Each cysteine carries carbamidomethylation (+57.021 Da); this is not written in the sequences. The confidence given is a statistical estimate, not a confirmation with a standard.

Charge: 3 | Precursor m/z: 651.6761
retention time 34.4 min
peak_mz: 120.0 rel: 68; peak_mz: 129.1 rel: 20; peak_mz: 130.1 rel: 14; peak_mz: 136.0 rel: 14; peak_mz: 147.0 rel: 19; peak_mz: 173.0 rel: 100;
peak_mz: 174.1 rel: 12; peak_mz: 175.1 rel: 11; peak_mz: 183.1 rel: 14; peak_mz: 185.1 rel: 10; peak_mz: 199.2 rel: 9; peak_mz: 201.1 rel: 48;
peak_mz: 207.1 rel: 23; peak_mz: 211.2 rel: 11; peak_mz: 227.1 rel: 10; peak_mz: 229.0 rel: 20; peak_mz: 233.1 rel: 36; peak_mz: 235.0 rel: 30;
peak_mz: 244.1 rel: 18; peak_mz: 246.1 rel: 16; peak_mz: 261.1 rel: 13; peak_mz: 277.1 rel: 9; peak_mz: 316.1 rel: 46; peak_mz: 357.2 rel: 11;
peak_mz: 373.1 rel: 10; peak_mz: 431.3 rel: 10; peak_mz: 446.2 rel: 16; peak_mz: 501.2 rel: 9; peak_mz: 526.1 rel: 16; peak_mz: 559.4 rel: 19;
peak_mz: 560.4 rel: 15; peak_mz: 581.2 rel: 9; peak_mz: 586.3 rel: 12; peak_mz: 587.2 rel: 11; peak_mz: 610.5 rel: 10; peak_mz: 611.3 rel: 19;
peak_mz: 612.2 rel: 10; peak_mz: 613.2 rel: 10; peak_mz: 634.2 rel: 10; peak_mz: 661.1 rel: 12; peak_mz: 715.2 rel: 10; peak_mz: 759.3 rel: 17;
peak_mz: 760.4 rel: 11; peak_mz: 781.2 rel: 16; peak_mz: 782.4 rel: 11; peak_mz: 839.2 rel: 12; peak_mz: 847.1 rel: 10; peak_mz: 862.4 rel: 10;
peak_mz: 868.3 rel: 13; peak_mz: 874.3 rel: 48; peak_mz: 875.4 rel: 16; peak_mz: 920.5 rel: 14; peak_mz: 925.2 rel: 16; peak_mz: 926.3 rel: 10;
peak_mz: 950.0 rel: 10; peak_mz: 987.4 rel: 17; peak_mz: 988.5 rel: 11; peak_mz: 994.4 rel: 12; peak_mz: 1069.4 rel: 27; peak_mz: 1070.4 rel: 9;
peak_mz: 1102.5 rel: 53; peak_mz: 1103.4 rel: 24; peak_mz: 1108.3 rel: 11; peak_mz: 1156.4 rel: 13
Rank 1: IFENEVLDMFELGIKR [high, 99%]
Modified residues: none; Molecular formula: C89H141N21O26S; Monoisotopic mass: 1952.0077 Da; Precursor error: -0.6 ppm; Share of listed intensity explained: 15%; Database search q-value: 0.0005; Neutral mass: 1952.006 Da
Ions assigned:
imm. F	120.0
a2	233.1
b2	261.1
y5	586.3
y11 2+	661.1
y14 2+	847.1
y7	862.4
y15 2+	920.5

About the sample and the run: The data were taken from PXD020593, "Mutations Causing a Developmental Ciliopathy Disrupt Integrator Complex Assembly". Organisms in this study: Drosophila melanogaster and Homo sapiens. Experimental condition: strain: S2. The proteins were cleaved with trypsin. Mass spectrometer: Orbitrap Fusion. The fragment scans are low resolution (about ±0.5 m/z).